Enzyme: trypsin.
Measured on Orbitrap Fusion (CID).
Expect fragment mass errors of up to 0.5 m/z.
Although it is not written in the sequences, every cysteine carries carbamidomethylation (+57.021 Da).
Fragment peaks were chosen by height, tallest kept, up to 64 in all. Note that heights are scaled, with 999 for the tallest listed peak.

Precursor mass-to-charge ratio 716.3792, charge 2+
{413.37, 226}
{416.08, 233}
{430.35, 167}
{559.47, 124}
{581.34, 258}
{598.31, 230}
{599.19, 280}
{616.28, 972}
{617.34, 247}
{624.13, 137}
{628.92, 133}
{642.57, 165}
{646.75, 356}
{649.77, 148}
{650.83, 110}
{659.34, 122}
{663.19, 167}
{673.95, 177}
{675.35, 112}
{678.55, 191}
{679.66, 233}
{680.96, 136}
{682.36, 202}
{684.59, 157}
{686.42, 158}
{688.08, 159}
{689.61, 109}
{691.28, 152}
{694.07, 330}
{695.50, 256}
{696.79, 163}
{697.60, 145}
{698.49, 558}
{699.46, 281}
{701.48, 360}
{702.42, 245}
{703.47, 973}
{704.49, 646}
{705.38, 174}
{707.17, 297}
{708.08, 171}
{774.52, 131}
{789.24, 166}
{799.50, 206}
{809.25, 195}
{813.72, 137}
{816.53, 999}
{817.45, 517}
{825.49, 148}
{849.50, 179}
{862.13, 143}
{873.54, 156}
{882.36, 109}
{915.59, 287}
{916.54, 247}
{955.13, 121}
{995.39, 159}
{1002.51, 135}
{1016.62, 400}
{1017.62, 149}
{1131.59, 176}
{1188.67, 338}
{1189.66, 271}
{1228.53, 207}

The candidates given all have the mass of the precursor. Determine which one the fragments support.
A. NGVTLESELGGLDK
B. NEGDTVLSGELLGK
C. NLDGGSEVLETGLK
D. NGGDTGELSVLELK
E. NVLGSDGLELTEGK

NEGDTVLSGELLGK, labeled B. Tally of matched b and y ions: 3 for A, 14 for B, 1 for C, 2 for D and 3 for E.

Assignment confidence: 0.99
Ion assignments: {"b4": 416.08, "y4": 430.35, "y5": 559.47, "b6-H2O": 598.31, "b6-NH3": 599.19, "b6": 616.28, "b6 isotope": 617.34, "y13^2": 659.34, "y7-NH3": 686.42, "y7": 703.47, "y8": 816.53, "y8 isotope": 817.45, "b9": 873.54, "y9": 915.59, "b10": 1002.51, "y10": 1016.62, "y10 isotope": 1017.62, "y11": 1131.59, "y12": 1188.67, "y12 isotope": 1189.66}